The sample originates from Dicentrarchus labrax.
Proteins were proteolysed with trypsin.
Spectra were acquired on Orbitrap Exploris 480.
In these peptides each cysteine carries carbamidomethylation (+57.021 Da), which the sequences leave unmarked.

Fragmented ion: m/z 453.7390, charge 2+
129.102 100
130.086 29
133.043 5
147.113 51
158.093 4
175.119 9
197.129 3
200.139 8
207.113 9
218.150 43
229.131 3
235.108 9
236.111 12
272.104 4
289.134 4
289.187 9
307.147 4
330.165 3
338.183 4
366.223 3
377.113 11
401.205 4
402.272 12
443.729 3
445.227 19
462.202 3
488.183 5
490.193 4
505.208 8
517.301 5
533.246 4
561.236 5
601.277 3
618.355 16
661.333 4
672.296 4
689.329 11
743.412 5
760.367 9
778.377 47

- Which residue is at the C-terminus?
  Residue: lysine (K).

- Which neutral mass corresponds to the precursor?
  Multiplying (m/z − 1.00728) by 2 gives a neutral mass of 905.463 Da.

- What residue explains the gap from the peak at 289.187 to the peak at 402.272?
  Delta = 113.085; match: leucine or isoleucine (L/I) (residue mass 113.084).

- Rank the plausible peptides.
  1) KCTDLAAK (99%)

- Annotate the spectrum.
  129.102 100 y1-H2O
130.086 29 y1-NH3
133.043 5 immonium C(cam)
147.113 51 y1
158.093 4 n/a
175.119 9 n/a
197.129 3 n/a
200.139 8 y2-H2O
207.113 9 n/a
218.150 43 y2
229.131 3 n/a
235.108 9 n/a
236.111 12 n/a
272.104 4 b2-NH3
289.134 4 b2
289.187 9 y3
307.147 4 n/a
330.165 3 TDL internal
338.183 4 n/a
366.223 3 n/a
377.113 11 CTD internal
401.205 4 TDLA internal
402.272 12 y4
443.729 3 n/a
445.227 19 prec-NH3^2
462.202 3 n/a
488.183 5 b4-NH3
490.193 4 n/a
505.208 8 b4
517.301 5 y5
533.246 4 n/a
561.236 5 n/a
601.277 3 n/a
618.355 16 n/a
661.333 4 a6
672.296 4 b6-NH3
689.329 11 b6
743.412 5 n/a
760.367 9 b7
778.377 47 y7

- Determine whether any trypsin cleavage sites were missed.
  The missed-cleavage count is 1, with no cut after K1.

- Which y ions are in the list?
  y1, y2, y3, y4, y5 and y7.

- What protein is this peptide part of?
  Serotransferrin (A0A8C4EL87), residues 87 to 94 (not unique: other genes encoding it, 4).